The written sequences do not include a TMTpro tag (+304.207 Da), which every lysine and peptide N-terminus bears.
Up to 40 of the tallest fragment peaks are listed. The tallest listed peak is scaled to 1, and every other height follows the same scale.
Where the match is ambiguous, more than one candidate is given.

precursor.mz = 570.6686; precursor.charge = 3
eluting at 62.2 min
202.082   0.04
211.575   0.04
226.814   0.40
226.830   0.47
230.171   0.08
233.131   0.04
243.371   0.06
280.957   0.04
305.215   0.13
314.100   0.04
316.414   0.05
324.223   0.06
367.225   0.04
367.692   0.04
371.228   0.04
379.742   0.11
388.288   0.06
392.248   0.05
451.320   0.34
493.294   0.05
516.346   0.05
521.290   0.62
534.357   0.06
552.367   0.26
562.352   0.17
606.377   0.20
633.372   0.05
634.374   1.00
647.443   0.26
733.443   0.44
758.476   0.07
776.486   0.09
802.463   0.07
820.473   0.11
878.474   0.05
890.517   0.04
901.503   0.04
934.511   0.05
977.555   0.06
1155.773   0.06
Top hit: SELVSNELT[-18.0106]K (more likely than not, 75%); SELVSNE[-18.0106]LTK (less likely, 5%)
Fragment ions (top candidate): int(SN) = 202.082, tag ion = 305.215, y3++ = 324.223, y4-H2O++ = 379.742, b1 = 392.248, y1 = 451.320, a2 = 493.294, y2-H2O = 516.346, b2 = 521.290, y2 = 534.357, a3 = 606.377, b3 = 634.374, y3 = 647.443, b4 = 733.443, y4-H2O = 758.476, y4 = 776.486, b5-H2O = 802.463, b5 = 820.473, y5 = 890.517, b6 = 934.511, y6 = 977.555

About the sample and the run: Peptides were generated by digestion with trypsin. Spectra from Orbitrap Fusion Lumos.